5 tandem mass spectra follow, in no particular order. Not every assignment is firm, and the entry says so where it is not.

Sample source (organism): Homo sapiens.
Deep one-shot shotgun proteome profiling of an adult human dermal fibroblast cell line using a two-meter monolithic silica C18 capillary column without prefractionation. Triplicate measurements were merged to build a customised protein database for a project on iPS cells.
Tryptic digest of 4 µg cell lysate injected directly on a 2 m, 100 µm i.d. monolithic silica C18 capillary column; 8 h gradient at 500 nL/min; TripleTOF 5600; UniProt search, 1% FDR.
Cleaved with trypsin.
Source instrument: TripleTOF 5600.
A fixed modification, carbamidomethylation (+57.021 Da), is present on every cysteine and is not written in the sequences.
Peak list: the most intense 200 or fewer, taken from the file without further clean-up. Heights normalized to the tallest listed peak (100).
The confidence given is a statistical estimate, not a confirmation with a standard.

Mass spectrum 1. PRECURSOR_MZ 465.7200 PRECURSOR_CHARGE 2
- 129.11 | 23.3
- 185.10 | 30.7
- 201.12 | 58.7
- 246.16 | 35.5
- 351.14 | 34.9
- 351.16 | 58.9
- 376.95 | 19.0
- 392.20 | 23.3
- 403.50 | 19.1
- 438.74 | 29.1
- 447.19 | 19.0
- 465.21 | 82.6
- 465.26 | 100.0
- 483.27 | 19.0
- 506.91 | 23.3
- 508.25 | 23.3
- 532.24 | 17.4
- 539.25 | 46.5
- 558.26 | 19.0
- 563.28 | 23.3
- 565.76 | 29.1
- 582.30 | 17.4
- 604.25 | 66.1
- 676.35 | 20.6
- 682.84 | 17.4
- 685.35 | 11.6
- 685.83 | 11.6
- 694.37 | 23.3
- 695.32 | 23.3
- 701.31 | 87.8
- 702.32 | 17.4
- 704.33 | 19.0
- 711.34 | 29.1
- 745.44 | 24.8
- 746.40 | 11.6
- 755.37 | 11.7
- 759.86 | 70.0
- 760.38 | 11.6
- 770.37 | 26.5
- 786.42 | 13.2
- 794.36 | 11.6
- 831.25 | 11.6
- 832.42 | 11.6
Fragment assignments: no ion series assigned
Ranking: no reliable match
Observed mass: 929.425 Da

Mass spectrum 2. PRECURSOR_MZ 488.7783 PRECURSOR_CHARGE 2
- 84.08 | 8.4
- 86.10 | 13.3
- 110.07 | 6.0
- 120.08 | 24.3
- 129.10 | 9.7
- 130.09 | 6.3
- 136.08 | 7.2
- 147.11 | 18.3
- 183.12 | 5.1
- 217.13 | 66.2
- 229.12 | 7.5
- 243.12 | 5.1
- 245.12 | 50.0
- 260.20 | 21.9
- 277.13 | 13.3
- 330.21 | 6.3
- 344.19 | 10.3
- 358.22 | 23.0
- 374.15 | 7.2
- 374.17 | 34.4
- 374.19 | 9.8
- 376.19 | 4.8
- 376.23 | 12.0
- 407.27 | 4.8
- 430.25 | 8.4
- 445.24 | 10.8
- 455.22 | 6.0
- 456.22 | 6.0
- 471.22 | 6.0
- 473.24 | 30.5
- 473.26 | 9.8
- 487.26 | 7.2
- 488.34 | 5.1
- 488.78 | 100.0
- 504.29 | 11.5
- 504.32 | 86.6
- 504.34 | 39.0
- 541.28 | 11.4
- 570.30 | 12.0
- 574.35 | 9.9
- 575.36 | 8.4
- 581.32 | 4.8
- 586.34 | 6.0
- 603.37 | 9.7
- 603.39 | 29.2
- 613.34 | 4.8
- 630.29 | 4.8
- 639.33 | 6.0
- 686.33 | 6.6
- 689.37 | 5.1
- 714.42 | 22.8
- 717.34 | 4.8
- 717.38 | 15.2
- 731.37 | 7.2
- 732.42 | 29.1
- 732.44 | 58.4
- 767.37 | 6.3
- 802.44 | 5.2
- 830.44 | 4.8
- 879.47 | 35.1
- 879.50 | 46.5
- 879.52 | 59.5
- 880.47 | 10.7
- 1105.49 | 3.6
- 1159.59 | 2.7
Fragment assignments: 147.11 = y1 +K | 260.20 = y2 +L | 407.27 = y3 +F | 504.32 = y4 +P | 603.39 = y5 +V | 732.42 = y6 +E | 879.50 = y7 +F | 245.12 = b2 +PF | 374.17 = b3 +E | 473.24 = b4 +V | 830.44 = b7 +PFL | 129.10 = y1-18 | 130.09 = y1-17 | 714.42 = y6-18 | 455.22 = b4-18 | 217.13 = a2 | 445.24 = a4 | 488.78 = precursor^2 | 229.12 = EV internal | 84.08 = Imm-K-17 | 86.10 = Imm-L/I | 120.08 = Imm-F
Ranking:
#1 PFEVPFLK, probable
PTMs: none; Theoretical neutral mass: 975.5430 Da; Intensity explained: 56%; Observed mass: 975.542 Da

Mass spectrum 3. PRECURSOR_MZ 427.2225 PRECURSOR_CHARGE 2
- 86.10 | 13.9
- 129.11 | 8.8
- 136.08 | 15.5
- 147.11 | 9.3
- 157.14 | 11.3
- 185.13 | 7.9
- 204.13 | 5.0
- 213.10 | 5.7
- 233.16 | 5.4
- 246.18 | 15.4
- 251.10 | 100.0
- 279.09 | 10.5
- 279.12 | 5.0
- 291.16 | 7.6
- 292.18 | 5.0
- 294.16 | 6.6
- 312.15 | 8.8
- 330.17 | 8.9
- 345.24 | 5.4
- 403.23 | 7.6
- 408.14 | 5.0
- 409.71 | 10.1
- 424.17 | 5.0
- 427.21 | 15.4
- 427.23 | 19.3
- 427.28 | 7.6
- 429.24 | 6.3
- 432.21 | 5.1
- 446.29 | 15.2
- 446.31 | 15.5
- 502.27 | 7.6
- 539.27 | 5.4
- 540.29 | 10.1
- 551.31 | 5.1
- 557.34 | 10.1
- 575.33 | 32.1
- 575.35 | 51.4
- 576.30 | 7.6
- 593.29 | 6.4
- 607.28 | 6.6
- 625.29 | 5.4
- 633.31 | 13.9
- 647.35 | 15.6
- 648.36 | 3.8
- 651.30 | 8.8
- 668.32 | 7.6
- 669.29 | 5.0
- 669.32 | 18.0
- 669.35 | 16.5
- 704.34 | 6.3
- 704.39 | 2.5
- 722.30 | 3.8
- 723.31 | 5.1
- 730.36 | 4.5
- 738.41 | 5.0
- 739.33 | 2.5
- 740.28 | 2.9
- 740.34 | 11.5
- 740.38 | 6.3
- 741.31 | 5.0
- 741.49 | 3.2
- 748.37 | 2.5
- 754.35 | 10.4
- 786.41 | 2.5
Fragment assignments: 147.11 = y1 +K | 246.18 = y2 +V | 345.24 = y3 +V | 446.29 = y4 +T | 575.33 = y5 +E | 738.41 = y6 +Y | 279.09 = b2 +DY | 408.14 = b3 +E | 557.34 = y5-18 | 251.10 = a2 | 136.08 = Imm-Y
Ranking:
#1 DYETVVK, possible
Observed mass: 852.430 Da

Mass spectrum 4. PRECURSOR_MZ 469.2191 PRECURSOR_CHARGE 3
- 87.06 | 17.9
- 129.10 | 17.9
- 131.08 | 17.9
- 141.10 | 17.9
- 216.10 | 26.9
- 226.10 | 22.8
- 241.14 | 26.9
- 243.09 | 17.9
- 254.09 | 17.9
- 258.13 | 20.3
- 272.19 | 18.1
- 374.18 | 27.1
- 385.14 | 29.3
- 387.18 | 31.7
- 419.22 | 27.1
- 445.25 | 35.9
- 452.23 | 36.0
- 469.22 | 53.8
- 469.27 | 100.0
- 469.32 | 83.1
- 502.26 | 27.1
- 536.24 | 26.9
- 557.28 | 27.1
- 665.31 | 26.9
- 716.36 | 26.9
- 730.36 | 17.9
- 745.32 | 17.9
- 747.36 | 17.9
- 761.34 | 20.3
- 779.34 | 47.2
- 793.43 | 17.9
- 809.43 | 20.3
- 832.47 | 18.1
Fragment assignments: no ion series assigned
Ranking: unknown
Observed mass: 1404.635 Da

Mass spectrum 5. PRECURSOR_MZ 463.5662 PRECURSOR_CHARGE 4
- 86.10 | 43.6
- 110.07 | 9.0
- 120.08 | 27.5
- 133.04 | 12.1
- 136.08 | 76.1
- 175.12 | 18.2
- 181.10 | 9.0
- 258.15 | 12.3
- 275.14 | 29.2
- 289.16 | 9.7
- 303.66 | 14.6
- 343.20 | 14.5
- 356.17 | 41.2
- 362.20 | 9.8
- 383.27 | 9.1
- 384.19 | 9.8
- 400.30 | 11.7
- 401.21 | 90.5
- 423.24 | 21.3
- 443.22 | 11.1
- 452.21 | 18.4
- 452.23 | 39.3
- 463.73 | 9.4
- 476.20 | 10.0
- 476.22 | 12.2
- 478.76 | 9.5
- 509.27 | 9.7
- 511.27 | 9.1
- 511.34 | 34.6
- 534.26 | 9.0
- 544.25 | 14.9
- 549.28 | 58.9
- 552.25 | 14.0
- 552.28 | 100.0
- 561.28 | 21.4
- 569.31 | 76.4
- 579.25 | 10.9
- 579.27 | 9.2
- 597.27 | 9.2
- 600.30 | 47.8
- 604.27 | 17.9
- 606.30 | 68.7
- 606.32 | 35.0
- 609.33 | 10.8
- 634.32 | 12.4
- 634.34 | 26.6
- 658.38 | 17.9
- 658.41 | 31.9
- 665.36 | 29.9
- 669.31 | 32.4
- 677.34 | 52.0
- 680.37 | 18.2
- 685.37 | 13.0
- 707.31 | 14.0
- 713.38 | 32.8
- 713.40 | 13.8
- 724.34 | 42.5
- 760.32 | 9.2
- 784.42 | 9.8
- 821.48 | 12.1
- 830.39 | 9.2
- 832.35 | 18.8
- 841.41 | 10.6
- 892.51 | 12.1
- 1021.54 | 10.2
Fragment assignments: no ion series assigned
Ranking: no reliable match
Observed mass: 1850.236 Da